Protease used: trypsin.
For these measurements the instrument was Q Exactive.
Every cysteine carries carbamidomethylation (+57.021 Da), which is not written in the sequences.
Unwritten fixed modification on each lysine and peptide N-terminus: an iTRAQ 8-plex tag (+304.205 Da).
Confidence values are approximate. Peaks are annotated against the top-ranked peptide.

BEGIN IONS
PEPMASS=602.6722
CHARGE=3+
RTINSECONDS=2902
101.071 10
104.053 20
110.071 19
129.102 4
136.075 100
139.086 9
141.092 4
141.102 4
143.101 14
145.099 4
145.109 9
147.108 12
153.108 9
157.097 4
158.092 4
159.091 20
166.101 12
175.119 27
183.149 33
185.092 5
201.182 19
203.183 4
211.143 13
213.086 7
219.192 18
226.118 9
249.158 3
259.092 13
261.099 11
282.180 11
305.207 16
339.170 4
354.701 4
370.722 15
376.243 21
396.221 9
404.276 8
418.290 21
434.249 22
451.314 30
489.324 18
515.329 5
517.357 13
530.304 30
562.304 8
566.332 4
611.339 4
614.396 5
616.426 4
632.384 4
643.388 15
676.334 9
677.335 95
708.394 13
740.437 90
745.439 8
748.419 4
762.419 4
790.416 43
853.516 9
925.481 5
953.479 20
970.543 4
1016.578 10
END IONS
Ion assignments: y1 +R at 175.119; y5 at 530.304; y6 +I at 643.388; y7 +P at 740.437; y7(2+) at 370.722; y8 +L at 853.516; y9 +Y at 1016.578; b1 +E at 434.249; b2 +Q at 562.304; b3 +D at 677.335; b4 +I at 790.416; b5 +Y at 953.479; y1-NH3 at 158.092; a4 at 762.419; a5 at 925.481; internal-LP-CO at 183.149; internal-LP at 211.143; internal-PIA at 282.180; internal-PIAN at 396.221; Imm-Q at 101.071; Imm-Y at 136.075
Call: EQDIYLPIANVAR (confident, 99%)
Modified residues: only the fixed ones
Chemical formula: C74[13C]7H132N21[15N]O24
Calculated mass: 1804.9990 Da
Precursor mass error: -2.3 ppm
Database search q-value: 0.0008